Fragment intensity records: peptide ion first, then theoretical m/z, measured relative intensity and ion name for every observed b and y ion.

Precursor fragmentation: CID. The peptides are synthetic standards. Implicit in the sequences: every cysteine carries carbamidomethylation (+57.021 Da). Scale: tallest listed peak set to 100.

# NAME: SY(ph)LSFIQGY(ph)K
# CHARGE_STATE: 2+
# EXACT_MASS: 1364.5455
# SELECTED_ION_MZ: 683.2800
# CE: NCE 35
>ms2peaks
1278.521:2 (y9)
1219.447:52 (b9)
1035.491:70 (y8)
976.418:20 (b8)
922.407:100 (y7)
919.396:26 (b7)
835.375:44 (y6)
791.338:15 (b6)
688.307:2 (y5)
678.253:4 (b5)
639.764:52 (y9++)
575.223:45 (y4)
531.185:19 (b4)
518.249:28 (y8++)
461.707:3 (y7++)
447.164:55 (y3)
444.153:44 (b3)
418.191:39 (y6++)
390.142:14 (y2)
344.657:4 (y5++)
331.069:55 (b2)
END

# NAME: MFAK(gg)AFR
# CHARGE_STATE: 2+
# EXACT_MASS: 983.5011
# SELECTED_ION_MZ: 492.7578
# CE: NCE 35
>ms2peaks
853.468:18 (y6)
810.397:12 (b6)
706.399:100 (y5)
663.328:19 (b5)
635.362:28 (y4)
592.291:17 (b4)
427.238:21 (y6++)
393.224:29 (y3)
353.703:29 (y5++)
350.153:15 (b3)
322.187:29 (y2)
318.185:2 (y4++)
279.116:28 (b2)
175.119:9 (y1)
END

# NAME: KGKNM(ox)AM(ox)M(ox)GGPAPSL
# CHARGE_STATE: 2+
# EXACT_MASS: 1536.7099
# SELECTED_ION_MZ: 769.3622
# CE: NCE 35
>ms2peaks
1409.622:1 (y14)
1224.506:3 (y12)
1222.538:40 (b12)
1110.463:1 (y11)
1054.448:8 (b10)
997.426:2 (b9)
963.427:2 (y10)
940.405:3 (b8)
892.390:2 (y9)
793.370:4 (b7)
745.355:4 (y8)
705.315:100 (y14++)
703.815:20 (b14++)
660.299:7 (b13++)
646.334:3 (b6)
611.773:42 (b12++)
598.320:5 (y7)
576.254:1 (b11++)
575.297:2 (b5)
541.298:4 (y6)
484.277:5 (y5)
316.187:39 (y3)
314.219:1 (b3)
END

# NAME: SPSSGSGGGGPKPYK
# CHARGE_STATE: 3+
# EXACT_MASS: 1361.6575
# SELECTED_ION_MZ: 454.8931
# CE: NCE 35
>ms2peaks
638.320:4 (y14++)
608.783:6 (b14++)
589.794:100 (y13++)
546.278:30 (y12++)
503.210:37 (b6)
474.251:11 (y10++)
430.735:4 (y9++)
416.178:1 (b5)
407.229:4 (y3)
359.156:5 (b4)
272.124:8 (b3)
185.092:18 (b2)
147.113:2 (y1)
END

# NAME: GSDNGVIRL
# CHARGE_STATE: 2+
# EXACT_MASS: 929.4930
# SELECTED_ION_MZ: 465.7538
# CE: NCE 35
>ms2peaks
799.406:15 (b8)
786.447:9 (y7)
671.420:12 (y6)
643.305:20 (b7)
557.377:22 (y5)
530.221:13 (b6)
500.355:12 (y4)
437.243:4 (y8++)
431.152:4 (b5)
401.287:100 (y3)
400.206:42 (b8++)
393.727:11 (y7++)
374.131:11 (b4)
288.203:62 (y2)
260.088:2 (b3)
145.061:2 (b2)
END

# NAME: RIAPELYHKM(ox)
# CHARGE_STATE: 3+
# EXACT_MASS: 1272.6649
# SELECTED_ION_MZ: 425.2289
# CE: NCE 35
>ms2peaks
843.472:9 (b7)
707.354:12 (y5)
680.409:52 (b6)
594.270:58 (y4)
567.325:100 (b5)
554.817:67 (b9++)
490.769:9 (b8++)
467.229:12 (y7++)
438.282:6 (b4)
431.207:21 (y3)
418.702:15 (y6++)
354.181:52 (y5++)
341.230:52 (b3)
297.639:36 (y4++)
294.148:39 (y2)
284.166:6 (b5++)
270.192:6 (b2)
219.645:3 (b4++)
216.107:12 (y3++)
171.118:3 (b3++)
166.053:36 (y1)
135.600:15 (b2++)
END